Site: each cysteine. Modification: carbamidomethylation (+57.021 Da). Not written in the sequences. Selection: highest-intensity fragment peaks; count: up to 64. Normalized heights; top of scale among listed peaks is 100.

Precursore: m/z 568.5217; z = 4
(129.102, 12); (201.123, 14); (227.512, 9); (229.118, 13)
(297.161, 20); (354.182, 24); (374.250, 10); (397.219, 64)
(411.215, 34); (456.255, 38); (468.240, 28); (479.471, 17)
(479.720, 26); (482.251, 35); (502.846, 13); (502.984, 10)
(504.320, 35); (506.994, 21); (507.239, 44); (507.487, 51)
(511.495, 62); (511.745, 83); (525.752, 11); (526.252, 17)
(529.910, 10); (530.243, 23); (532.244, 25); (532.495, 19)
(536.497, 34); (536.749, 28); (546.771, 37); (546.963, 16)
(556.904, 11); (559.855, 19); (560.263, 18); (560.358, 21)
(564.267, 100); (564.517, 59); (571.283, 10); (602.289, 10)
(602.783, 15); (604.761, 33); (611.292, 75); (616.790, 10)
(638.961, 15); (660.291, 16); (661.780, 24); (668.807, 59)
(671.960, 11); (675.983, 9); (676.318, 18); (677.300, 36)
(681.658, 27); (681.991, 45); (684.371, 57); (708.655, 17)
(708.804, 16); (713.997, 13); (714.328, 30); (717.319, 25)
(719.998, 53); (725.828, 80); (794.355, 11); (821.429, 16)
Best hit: LDARIDHNDEESCWRARK - 99%
PTMs: only the fixed ones; Chemical formula: C93H147N33O32S; Matched intensity: 56%; Backbone bonds with an ion: 10 of 17; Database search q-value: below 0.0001; Precursor neutral mass: 2270.058 Da
Peak annotations: 129.102 [y1-H2O] | 201.123 [a2] | 229.118 [b2] | 374.250 [y3] | 411.215 [b7++] | 456.255 [b4] | 468.240 [b8++] | 482.251 [y7++] | 511.495 [y16++++] | 511.745 [y16++++ iso1] | 525.752 [b9++] | 529.910 [y12+++] | 546.771 [y8++] | 564.267 [prec-NH3++++] | 564.517 [prec-NH3++++ iso1] | 602.289 [y9-H2O++] | 602.783 [y9-NH3++] | 611.292 [y9++] | 660.291 [y10-NH3++] | 668.807 [y10++] | 681.658 [y16+++] | 681.991 [y16+++ iso1] | 684.371 [b6] | 717.319 [y11-NH3++] | 719.998 [y17+++] | 725.828 [y11++] | 794.355 [y12++] | 821.429 [b7]

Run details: The peptides result from digestion with trypsin. Acquisition: HCD on Orbitrap Exploris 480.